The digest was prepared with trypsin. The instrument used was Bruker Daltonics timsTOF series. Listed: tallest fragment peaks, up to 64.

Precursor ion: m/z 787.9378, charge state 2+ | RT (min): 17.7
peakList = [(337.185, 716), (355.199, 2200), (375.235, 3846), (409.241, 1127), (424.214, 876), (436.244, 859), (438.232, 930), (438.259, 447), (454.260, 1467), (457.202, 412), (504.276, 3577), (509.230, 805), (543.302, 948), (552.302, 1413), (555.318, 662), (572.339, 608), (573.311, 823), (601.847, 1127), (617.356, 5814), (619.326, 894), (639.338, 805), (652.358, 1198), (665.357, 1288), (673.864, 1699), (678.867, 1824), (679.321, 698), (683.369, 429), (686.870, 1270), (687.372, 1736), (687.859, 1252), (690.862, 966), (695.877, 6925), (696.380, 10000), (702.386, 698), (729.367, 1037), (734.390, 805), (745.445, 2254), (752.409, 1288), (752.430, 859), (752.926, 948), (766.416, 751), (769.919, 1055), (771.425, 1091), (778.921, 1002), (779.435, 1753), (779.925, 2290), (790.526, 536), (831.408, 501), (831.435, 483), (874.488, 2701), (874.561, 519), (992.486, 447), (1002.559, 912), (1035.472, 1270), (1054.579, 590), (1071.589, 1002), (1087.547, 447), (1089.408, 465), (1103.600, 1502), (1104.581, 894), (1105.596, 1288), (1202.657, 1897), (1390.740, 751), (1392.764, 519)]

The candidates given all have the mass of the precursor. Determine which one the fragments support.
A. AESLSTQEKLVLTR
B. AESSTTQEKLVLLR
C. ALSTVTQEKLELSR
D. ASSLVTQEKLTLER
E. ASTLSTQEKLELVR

(C)
The b and y ion matches total 2 for A, 1 for B, 15 for C, 2 for D and 3 for E.

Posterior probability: 99%
Peak annotations:
| m/z | ion |
|---|---|
| 696.380 | y12++ M+1 |
| 695.877 | y12++ |
| 617.356 | y5 |
| 375.235 | y3 |
| 504.276 | y4 |
| 874.488 | y7 |
| 745.445 | y6 |
| 355.199 | b4-H2O |
| 1202.657 | y10 |
| 779.435 | p-NH3++ |
| 687.372 | y12-NH3++ |
| 1103.600 | y9 |
| 454.260 | b5-H2O |
| 552.302 | y9++ |
| 686.870 | y12-H2O++ |
| 652.358 | y11++ |
| 601.847 | y10++ |
| 778.921 | p-H2O++ |
| 1071.589 | b10 |
| 543.302 | y9-H2O++ |
| 752.926 | y13++ M+1 |
| 1002.559 | y8 |
| 752.430 | y13++ |
| 573.311 | b6 |
| 1390.740 | y12 |
| 555.318 | b6-H2O |
| 1054.579 | b10-NH3 |
| 683.369 | b7-H2O |